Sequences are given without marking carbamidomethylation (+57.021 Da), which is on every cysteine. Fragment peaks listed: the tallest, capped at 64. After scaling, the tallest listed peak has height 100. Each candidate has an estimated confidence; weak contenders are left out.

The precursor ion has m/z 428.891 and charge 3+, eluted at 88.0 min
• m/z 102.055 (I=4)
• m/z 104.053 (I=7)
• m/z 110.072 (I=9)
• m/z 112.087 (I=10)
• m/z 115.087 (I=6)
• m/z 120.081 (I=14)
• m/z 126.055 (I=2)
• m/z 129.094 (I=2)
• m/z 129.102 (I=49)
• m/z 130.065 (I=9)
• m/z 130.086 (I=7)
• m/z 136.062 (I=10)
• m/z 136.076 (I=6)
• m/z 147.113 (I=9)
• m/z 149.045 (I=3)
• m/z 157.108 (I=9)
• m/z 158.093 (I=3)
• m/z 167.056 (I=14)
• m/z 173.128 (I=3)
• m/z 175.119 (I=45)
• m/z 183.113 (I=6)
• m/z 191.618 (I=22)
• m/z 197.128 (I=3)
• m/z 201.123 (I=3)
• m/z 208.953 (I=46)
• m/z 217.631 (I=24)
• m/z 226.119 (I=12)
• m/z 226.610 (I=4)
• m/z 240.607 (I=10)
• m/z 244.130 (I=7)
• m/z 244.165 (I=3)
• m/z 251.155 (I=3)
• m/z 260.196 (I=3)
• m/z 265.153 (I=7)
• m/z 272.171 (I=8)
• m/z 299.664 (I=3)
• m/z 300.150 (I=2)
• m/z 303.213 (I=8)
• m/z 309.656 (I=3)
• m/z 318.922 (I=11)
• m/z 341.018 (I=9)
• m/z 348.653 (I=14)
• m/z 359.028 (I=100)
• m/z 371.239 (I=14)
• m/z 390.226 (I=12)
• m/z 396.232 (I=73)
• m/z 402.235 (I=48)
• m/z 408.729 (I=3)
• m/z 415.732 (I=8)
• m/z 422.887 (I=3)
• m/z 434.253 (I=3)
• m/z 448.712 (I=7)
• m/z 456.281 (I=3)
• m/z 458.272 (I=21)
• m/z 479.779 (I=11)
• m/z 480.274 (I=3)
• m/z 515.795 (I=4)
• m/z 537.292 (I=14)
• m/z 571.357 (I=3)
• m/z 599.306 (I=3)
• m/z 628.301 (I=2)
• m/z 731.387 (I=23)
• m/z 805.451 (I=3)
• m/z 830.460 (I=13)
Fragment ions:
mz,ion
175.119,y1 +R
371.239,y3 +PV
458.272,y4 +S
571.357,y5 +I
805.451,y7 +FS
157.108,b2++ +RR
240.607,b3++ +S[Phospho]
158.093,y1-NH3
515.795,y9-H3PO4++
191.618,b3-H3PO4++
265.153,b4-H3PO4++
348.653,b5-H2O++
408.729,b7-H3PO4++
448.712,b7-H2O++
396.232,parent-H3PO4+++
422.887,parent-H2O+++
112.087,R-NH3 immonium
120.081,F immonium
Best hit: RRS[Phospho]FSISPVR [secure, 99%]
Monoisotopic mass: 1283.6500 Da
Explained intensity: 33%
Bond coverage: 6 of 9
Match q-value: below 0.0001
Protein: Protein SON (SON, P18583)
Protein positions: 2007-2016
Measured neutral mass: 1283.651 Da
Residues the ladder does not order: F4-S5, P8-V9

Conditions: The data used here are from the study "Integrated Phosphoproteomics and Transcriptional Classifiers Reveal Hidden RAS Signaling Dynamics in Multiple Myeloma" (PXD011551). The biological material was derived from Homo sapiens. Cleaved with trypsin. Spectra from Q Exactive Plus, fragmentation method HCD.